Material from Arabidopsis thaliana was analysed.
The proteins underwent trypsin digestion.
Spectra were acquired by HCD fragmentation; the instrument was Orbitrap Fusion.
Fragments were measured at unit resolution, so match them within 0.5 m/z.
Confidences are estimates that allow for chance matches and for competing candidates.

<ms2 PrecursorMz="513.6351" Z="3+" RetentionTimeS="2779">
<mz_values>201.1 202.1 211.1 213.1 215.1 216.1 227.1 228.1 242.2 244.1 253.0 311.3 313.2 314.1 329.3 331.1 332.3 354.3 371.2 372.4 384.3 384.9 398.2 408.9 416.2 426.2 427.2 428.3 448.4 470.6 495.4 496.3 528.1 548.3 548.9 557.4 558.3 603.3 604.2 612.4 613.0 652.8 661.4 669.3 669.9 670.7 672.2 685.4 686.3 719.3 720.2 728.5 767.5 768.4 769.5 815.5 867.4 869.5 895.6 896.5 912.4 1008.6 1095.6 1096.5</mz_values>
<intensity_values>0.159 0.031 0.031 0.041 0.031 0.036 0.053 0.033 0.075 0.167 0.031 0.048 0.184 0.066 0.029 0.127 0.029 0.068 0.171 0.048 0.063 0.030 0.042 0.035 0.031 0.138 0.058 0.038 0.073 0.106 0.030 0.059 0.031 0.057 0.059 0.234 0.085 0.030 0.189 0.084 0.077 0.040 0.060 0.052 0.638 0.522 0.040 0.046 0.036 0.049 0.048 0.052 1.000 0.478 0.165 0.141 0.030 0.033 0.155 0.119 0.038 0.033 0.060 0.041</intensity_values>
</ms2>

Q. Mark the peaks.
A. 371.2 y3 +PVR; 557.4 y5 +SV; 767.5 y7 +PI; 384.3 y7(2+); 895.6 y8 +K; 448.4 y8(2+); 1008.6 y9 +L; 1095.6 y10 +S; 548.3 y10(2+); 612.4 y11(2+) +Q; 669.9 y12(2+) +D; 719.3 y13(2+) +V; 201.1 b2 +TV; 869.5 b8; 426.2 b4-H2O or b8-H2O(2+); 372.4 y3 iso1; 558.3 y5 iso1; 768.4 y7 iso1; 1096.5 y10 iso1

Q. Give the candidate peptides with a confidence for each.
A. TVDQSLKPISVPVR - high

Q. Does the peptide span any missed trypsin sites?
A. Count: 0.

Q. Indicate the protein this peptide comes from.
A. 26S proteasome non-ATPase regulatory subunit 2 homolog B (RPN1B, Q6XJG8), residues 814 to 827 (not unique: other genes encoding it, 2).

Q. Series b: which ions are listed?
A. b2 and b8.

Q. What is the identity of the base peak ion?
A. m/z 767.5 is due to y7, that is, the last 7 residues (PISVPVR), charge 1+.